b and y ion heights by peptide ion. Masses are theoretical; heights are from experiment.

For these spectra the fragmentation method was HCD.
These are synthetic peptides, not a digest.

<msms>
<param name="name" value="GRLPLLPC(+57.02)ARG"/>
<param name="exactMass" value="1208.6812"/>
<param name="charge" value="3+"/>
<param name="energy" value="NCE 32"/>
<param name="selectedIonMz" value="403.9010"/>
<mz_values>212.637 214.130 269.179 280.634 303.178 327.214 424.267 463.208 537.351 560.261 650.435</mz_values>
<intensity_values>0.03 0.11 0.03 0.23 0.09 0.26 0.04 0.36 0.73 1.00 0.08</intensity_values>
<assignment>"b4++" "b2" "b5++" "y5++" "y3" "b3" "b4" "y4" "b5" "y5" "b6"</assignment>
</msms>

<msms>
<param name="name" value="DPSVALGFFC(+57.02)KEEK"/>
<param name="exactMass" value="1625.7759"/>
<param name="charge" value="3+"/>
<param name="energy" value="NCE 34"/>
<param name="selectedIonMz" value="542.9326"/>
<mz_values>147.113 213.087 267.150 276.155 300.119 347.165 399.187 405.198 420.700 470.225 494.234 522.745 533.293 579.287 583.309 614.805 640.330 664.339 693.324 707.855 756.382 787.398 840.392 987.460 1044.482 1157.566</mz_values>
<intensity_values>0.42 0.63 0.05 0.34 0.53 0.07 0.05 0.10 0.26 0.12 0.20 0.84 0.15 0.67 0.03 1.00 0.05 0.23 0.25 0.42 0.02 0.02 0.30 0.09 0.40 0.03</intensity_values>
<assignment>"y1" "b2" "y4++" "y2" "b3" "y5++" "b4" "y3" "y6++" "b5" "y7++" "y8++" "y4" "y9++" "b6" "y10++" "b7" "y11++" "y5" "y12++" "y13++" "b8" "y6" "y7" "y8" "y9"</assignment>
</msms>

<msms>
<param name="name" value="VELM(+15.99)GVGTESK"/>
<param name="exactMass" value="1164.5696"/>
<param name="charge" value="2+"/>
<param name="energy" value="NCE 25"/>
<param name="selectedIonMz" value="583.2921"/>
<mz_values>147.113 229.118 234.145 342.202 363.187 412.695 464.235 469.237 489.238 521.257 533.758 546.259 620.325 645.328 677.346 824.382 937.466 1066.509</mz_values>
<intensity_values>0.09 0.83 0.17 0.20 0.05 0.06 0.08 1.00 0.23 0.43 0.19 0.10 0.09 0.05 0.56 0.43 0.65 0.11</intensity_values>
<assignment>"y1" "b2" "y2" "b3" "y3" "y8++" "y4" "y9++" "b4" "y5" "y10++" "b5" "y6" "b6" "y7" "y8" "y9" "y10"</assignment>
</msms>

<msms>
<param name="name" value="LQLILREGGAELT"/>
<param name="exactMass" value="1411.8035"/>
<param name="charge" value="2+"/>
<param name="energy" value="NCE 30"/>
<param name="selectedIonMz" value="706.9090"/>
<mz_values>120.066 233.150 242.150 355.234 362.192 468.318 490.798 526.317 581.402 590.838 647.380 676.315 737.503 832.416 866.546 923.567 945.500 980.589 1051.626 1058.584 1171.668 1180.668 1293.753 1299.727</mz_values>
<intensity_values>0.11 0.26 1.00 0.46 0.01 0.10 0.04 0.08 0.01 0.17 0.02 0.01 0.10 0.16 0.05 0.05 0.32 0.05 0.19 0.27 0.55 0.69 0.05 0.02</intensity_values>
<assignment>"y1" "y2" "b2" "b3" "y3" "b4" "b9++" "b10++" "b5" "b11++" "b12++" "y7" "b6" "y8" "b7" "b8" "y9" "b9" "b10" "y10" "y11" "b11" "b12" "y12"</assignment>
</msms>

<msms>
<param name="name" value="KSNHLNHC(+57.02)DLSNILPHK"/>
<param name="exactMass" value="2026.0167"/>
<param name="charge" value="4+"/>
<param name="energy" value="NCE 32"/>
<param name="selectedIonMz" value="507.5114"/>
<mz_values>147.113 191.116 247.658 284.172 330.177 369.498 381.224 407.193 416.215 436.203 461.279 467.236 474.218 494.309 496.230 553.743 580.320 607.393 610.285 633.648 653.802 710.823 721.436 767.365 808.468 831.422</mz_values>
<intensity_values>0.14 0.05 0.02 0.36 0.02 0.19 1.00 0.02 0.06 0.06 0.05 0.08 0.05 0.31 0.07 0.47 0.02 0.10 0.30 0.02 0.24 0.83 0.07 0.21 0.07 0.02</intensity_values>
<assignment>"y1" "y3++" "y4++" "y2" "b3" "b9+++" "y3" "b10+++" "b7++" "b11+++" "y8++" "b4" "b12+++" "y4" "b8++" "b9++" "b5" "y5" "b10++" "y16+++" "b11++" "b12++" "y6" "b13++" "y7" "b7"</assignment>
</msms>

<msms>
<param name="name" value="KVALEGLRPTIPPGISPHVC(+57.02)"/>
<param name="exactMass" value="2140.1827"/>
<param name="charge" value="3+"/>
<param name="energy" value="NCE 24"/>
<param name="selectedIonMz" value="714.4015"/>
<mz_values>179.048 228.171 278.117 299.208 412.292 433.713 434.274 482.239 512.229 533.324 541.334 589.866 599.261 638.393 715.882 769.366 771.972 800.935 815.488 865.456 866.419 921.998 932.544 957.517 963.472 1007.051 1178.726</mz_values>
<intensity_values>0.42 0.12 0.19 0.05 0.05 0.03 0.05 1.00 0.09 0.03 0.08 0.32 0.04 0.17 0.04 0.02 0.06 0.24 0.10 0.18 0.18 0.11 0.21 0.69 0.21 0.33 0.30</intensity_values>
<assignment>"y1" "b2" "y2" "b3" "b4" "y8++" "b8++" "y9++" "y4" "b10++" "b5" "b11++" "y5" "b12++" "y13++" "y7" "b15++" "y15++" "b16++" "y16++" "y8" "y17++" "b18++" "y18++" "y9" "y19++" "b11"</assignment>
</msms>

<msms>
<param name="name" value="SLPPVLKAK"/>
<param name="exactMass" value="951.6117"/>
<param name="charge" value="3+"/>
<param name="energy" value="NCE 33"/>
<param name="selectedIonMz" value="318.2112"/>
<mz_values>147.113 201.123 218.150 328.229 346.245 376.755 459.329 558.397 655.450</mz_values>
<intensity_values>0.26 0.24 0.48 0.62 0.44 0.17 0.71 0.48 1.00</intensity_values>
<assignment>"y1" "b2" "y2" "y6++" "y3" "y7++" "y4" "y5" "y6"</assignment>
</msms>